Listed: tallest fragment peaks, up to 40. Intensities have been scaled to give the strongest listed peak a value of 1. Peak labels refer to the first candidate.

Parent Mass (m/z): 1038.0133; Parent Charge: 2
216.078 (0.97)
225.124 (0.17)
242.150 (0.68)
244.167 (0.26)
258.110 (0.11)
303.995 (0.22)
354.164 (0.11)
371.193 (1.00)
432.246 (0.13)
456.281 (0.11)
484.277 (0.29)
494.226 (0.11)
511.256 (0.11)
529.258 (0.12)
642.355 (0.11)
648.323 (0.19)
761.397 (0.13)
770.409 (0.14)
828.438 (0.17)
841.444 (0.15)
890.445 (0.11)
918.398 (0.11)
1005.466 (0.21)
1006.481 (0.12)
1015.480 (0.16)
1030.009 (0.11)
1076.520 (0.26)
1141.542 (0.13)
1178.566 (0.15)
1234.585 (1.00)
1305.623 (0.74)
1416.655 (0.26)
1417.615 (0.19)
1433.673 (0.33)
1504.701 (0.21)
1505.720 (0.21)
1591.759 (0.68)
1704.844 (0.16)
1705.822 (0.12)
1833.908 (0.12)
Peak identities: 371.193 = b3 | 1234.585 = y12 | 1305.623 = y13 | 242.150 = b2 | 1591.759 = y16 | 1433.673 = y14 | 484.277 = b4 | 244.167 = y2 | 1416.655 = y14-NH3 | 1076.520 = y10 | 1005.466 = y9 | 1504.701 = y15 | 648.323 = y6 | 225.124 = b2-NH3 | 1704.844 = y17 | 841.444 = b8 | 770.409 = b7 | 761.397 = y7 | 432.246 = y4 | 1833.908 = y18 | 529.258 = y5-H2O | 258.110 = QE internal | 642.355 = b6 | 456.281 = a4 | 890.445 = y8 | 354.164 = b3-NH3
Top hit: LQEISAQAGTADELTDSTPK [99%]
Modified residues: none
Theoretical neutral mass: 2074.0066 Da
Explained intensity: 73%
Bonds covered: 14 of 19
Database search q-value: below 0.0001
Protein match: Fatty acid synthase (FASN, Q71SP7)
Organism: Bos taurus
Observed mass: 2074.012 Da
Order not fixed by the main ion series: L1-Q2, G9-T10, T15-D16, S17-T18, P19-K20

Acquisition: The sample was taken from Bos taurus. Experimental condition: material: testes parenchyma. The digestion used trypsin. These are HCD spectra acquired on Q Exactive.